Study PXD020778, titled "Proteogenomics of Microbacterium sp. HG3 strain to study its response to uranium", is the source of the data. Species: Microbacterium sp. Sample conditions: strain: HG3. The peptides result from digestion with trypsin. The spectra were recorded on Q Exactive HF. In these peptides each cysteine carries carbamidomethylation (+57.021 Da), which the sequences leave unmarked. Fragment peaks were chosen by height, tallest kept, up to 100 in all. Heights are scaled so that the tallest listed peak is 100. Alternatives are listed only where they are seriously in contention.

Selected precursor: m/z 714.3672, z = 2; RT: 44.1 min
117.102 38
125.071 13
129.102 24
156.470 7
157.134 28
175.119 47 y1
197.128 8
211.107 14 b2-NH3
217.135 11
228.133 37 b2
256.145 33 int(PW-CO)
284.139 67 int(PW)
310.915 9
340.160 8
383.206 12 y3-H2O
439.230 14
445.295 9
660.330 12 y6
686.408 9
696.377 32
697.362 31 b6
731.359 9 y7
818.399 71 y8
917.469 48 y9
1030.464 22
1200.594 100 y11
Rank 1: VQPWVSAATSPER [confident]
Intensity explained: 68%
Bond coverage: 6 of 12
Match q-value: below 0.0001
Residues the ladder does not order: V1-Q2, P3-W4, A8-E12